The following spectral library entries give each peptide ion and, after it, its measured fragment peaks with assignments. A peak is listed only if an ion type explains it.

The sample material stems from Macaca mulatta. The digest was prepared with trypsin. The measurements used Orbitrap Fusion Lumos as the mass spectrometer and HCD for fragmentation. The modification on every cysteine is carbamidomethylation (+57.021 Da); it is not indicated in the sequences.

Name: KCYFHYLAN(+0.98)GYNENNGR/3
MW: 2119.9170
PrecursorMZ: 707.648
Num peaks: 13
175.119 27 y1
301.131 49 internal HY
368.668 66 b5^2
450.195 46 b6^2
460.229 38 y4
589.264 37 y5
703.312 53 y6
736.330 63 b5
923.403 89 y8
1012.478 34 b7
1038.417 86 y9
1109.464 100 y10
1222.544 44 y11
Confidence: very high, 98%

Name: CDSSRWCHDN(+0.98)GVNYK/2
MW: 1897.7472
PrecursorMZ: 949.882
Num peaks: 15
310.175 51 y2
424.221 27 y3
580.310 96 y5
660.229 25 b10^2
688.754 25 b11^2
695.339 55 y6
786.785 26 b13-17^2
795.307 27 b13^2
812.355 30 y13^2
876.833 28 b14^2
941.376 52 p-17^2
952.338 36 b7
1089.407 35 b8
1204.426 100 b9
1319.454 98 b10
Confidence: very high, 99%

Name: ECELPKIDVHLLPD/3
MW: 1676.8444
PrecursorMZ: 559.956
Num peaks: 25
211.145 2 internal LP
213.087 4 y2-18
226.156 5 internal PK
231.098 100 y2
237.136 2 internal VH
272.071 12 b2-18
290.082 5 b2
344.184 3 y3
350.220 4 internal VHL
401.114 22 b3-18
419.126 7 b3
465.251 2 internal IDVH
514.196 2 b4-18
532.211 3 b4
553.335 11 internal PKIDV
602.298 29 b10-18^2
611.302 20 b10^2
658.841 17 b11-18^2
667.843 7 b11^2
690.396 7 internal PKIDVH
715.382 4 b12-18^2
967.456 4 b8-18
985.474 3 b8
1066.528 8 b9-18
1084.541 7 b9
Confidence: very high, 99%